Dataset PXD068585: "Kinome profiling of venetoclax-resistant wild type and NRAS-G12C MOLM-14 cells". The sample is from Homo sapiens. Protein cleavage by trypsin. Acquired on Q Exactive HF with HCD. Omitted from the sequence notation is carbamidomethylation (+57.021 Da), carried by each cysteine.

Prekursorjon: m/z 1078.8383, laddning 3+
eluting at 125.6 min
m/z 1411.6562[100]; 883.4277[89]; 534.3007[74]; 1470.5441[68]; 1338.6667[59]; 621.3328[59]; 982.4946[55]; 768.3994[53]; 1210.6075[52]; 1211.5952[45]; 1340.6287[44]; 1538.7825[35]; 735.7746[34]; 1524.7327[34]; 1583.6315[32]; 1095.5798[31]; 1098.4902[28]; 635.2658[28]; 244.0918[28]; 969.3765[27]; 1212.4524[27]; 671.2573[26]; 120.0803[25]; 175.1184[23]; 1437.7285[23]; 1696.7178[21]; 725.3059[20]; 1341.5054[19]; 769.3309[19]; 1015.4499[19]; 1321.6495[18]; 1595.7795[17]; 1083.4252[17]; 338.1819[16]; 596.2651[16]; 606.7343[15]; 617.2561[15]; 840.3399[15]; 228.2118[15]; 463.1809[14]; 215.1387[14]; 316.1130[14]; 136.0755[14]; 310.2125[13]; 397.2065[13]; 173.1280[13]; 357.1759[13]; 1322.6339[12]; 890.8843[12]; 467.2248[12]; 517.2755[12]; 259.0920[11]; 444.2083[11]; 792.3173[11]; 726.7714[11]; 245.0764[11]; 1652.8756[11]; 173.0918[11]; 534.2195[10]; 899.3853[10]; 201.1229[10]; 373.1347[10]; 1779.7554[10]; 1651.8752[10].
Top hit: HSLEEEDENEEEILTVQDLVDFSPVYR
ID confidence: 0.99
Elemental formula: C140H212N34O54
Calculated monoisotopic mass: 3233.4888 Da
Precursor error: +1.3 ppm
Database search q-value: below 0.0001
Protein: Exocyst complex component 6 (EXOC6, Q8TAG9)
Measured neutral mass: 3233.493 Da
Order not shown by the fragments: H1-L3, P24-Y26
Assigned peaks:
mz,ion
120.0803,imm. F
136.0755,imm. Y
173.1280,int(SL-CO)
175.1184,y1
201.1229,int(SL)
215.1387,int(LT)
244.0918,int(EN)
245.0764,int(ED)
259.0920,int(EE)
338.1819,b3
357.1759,int(QDL)
373.1347,int(ENE)
444.2083,int(TVQD)
467.2248,b4
517.2755,y4-NH3
534.3007,y4
596.2651,b5
606.7343,b10^2+
621.3328,y5
671.2573,b11^2+
725.3059,b6
726.7714,b12-H2O^2+
735.7746,b12^2+
768.3994,y6
792.3173,b13^2+
840.3399,b7
883.4277,y7
899.3853,b15^2+
969.3765,b8
982.4946,y8
1083.4252,b9
1095.5798,y9
1210.6075,y10
1212.4524,b10
1321.6495,y11-NH3
1338.6667,y11
1341.5054,b11
1437.7285,y12
1470.5441,b12
1538.7825,y13
1583.6315,b13
1651.8752,y14
1652.8756,y14 iso1
1696.7178,b14
1779.7554,b15-H2O